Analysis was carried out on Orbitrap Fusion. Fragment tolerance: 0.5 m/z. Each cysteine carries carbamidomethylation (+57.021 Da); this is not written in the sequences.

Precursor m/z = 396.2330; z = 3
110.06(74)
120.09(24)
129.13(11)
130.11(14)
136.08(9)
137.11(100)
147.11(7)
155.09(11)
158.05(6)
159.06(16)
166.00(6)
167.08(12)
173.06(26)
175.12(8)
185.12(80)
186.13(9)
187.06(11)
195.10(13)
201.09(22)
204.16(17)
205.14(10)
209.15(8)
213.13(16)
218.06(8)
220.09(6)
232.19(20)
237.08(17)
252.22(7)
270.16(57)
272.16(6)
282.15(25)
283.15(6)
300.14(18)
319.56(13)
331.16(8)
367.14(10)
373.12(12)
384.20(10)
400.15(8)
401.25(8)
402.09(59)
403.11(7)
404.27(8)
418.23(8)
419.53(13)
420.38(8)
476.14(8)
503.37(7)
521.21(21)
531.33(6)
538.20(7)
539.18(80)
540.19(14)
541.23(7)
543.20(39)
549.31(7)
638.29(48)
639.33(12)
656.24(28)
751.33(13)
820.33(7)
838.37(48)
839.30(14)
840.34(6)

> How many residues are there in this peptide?
A total of 10 residues.

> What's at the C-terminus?
R, arginine.

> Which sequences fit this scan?
K[Label:13C(6)15N(2)]LVSIVHGCR[Label:13C(6)15N(4)], probability 99%

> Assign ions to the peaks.
110.06 imm(H)
167.08 y1-H2O
173.06 y2 2+
175.12 b3 2+
185.12 y1
232.19 b2-H2O
270.16 y4 2+
319.56 y5 2+
331.16 b3-H2O
384.20 b7-H2O 2+ or y3-H2O
402.09 y3
403.11 y3 isotope
418.23 b4-H2O
419.53 y7 2+
521.21 y4-H2O
531.33 b5-H2O
539.18 y4
540.19 y4 isotope
549.31 b5
638.29 y5
639.33 y5 isotope
751.33 y6
820.33 y7-H2O
838.37 y7
839.30 y7 isotope

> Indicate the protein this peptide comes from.
Extended synaptotagmin-1 (ESYT1, Q9BSJ8), residues 987 to 996.